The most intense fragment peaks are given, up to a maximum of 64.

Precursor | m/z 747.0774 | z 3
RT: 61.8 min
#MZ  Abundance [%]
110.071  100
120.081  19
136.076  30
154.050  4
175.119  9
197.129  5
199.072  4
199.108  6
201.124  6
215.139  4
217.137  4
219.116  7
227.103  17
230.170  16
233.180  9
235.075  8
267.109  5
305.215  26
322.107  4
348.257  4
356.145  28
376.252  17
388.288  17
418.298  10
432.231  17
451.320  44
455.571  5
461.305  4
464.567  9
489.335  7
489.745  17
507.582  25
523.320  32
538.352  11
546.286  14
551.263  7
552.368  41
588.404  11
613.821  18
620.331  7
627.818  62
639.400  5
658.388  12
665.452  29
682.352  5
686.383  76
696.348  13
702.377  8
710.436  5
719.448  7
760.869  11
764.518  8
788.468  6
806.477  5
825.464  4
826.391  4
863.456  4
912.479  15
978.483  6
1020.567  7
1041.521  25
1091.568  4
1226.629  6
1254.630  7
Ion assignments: 120.081 [imm. F], 136.076 [imm. Y], 305.215 [intact tag], 322.107 [internal-SSM(+15.99)], 348.257 [a1], 356.145 [internal-PEE], 376.252 [b1], 451.320 [y1], 523.320 [b2], 552.368 [y2], 658.388 [a3], 665.452 [y3], 686.383 [b3], 764.518 [y4], 912.479 [b5], 1041.521 [b6]
Likeliest peptide: (+304.21)-AFYPEEISSM(+15.99)VLTK(+304.21)
Probability correct: 99%
Could also be: -
Matched intensity: 43% | Bond coverage: 9 of 13 | Observed mass: 2238.210 Da | Residues whose order the peaks leave open: P4-E5, I7-M10

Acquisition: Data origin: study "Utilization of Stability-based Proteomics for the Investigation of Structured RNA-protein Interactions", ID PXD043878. organism=Homo sapiens. The sample: strain: LNCaP; material: nuclear lysate. The proteins had been digested by trypsin. These are HCD spectra acquired on Orbitrap Exploris 480.